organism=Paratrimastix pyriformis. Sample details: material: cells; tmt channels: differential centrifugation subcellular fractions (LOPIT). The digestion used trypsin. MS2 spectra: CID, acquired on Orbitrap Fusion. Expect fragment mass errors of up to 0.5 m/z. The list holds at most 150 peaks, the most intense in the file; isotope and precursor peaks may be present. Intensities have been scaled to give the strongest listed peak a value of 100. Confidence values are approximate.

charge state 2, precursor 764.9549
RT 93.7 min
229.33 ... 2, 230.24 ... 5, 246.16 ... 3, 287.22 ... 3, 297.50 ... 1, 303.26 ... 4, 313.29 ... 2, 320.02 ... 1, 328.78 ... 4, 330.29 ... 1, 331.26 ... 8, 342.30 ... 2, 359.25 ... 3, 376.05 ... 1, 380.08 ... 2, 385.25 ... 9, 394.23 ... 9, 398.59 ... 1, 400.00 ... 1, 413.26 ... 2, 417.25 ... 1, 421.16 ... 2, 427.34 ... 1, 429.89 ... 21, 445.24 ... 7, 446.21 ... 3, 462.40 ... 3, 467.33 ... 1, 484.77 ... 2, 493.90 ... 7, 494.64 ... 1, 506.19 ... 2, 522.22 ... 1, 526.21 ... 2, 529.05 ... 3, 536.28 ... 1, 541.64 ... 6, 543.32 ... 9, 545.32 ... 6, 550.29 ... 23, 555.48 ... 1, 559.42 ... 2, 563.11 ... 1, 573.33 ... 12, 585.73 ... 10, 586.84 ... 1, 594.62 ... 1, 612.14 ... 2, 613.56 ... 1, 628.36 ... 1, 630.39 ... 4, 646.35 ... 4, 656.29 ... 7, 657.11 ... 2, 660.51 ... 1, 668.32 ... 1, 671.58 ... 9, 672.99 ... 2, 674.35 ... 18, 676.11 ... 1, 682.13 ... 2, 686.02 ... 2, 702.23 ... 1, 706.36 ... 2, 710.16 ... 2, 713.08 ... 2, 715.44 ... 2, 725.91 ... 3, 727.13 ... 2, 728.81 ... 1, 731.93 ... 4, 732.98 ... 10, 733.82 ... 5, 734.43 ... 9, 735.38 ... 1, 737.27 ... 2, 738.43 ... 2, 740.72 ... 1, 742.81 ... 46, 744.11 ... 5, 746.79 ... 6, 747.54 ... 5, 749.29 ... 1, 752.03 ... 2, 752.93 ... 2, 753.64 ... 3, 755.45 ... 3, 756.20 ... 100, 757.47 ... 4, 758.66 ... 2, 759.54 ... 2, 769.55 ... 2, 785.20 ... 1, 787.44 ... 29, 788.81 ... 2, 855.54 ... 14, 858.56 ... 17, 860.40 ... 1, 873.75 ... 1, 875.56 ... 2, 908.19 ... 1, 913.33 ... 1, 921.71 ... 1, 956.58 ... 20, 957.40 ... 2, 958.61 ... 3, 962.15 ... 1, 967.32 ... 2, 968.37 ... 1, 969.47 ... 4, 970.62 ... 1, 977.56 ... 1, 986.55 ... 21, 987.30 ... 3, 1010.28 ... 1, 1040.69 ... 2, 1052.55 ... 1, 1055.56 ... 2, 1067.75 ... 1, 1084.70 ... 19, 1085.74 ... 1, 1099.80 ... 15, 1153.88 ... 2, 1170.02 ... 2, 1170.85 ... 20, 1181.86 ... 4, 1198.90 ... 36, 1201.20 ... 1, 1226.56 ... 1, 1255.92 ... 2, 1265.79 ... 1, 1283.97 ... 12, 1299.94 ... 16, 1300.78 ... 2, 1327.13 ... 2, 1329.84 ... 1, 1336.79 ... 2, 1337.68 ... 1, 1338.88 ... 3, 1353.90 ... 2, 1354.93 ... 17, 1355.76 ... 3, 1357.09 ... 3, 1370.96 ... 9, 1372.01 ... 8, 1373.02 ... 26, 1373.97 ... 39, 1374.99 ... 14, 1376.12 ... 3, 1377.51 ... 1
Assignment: [TMT6plex]-TNQTLAQLAIAR (0.99)
Mods: a TMT 6/10/11-plex tag on the N-terminus
Calculated monoisotopic mass: 1527.8936 Da
Protein match: Adenosylhomocysteinase (PAPYR_7721, A0ABQ8UEP3)
Residues: 398-409
Protein's organism: Paratrimastix pyriformis
Precursor neutral mass: 1527.895 Da
Order taken from the database: none
Labelled peaks: y2 = 246.16, y3 = 359.25, y5 = 543.32, y6 = 671.58, y7 = 742.81, y8 = 855.54, y9 = 956.58, y10 = 1084.70, y11 = 1198.90, b1 = 331.26, b2 = 445.24, b3 = 573.33, b4 = 674.35, b5 = 787.44, b6 = 858.56, b7 = 986.55, b8 = 1099.80, b9 = 1170.85, b10 = 1283.97, b11 = 1354.93, y11-NH3 = 1181.86, b4-H2O = 656.29, b5-H2O = 769.55, b7-NH3 = 969.47, b11-H2O = 1336.79, a1 = 303.26, a3 = 545.32, a4 = 646.35, a7 = 958.61, precursor-H2O 2+ = 756.20, b2 iso1 = 446.21, b4-H2O iso1 = 657.11, y9 iso1 = 957.40, b7-NH3 iso1 = 970.62, y10 iso1 = 1085.74, b11-H2O iso1 = 1337.68, b11 iso1 = 1355.76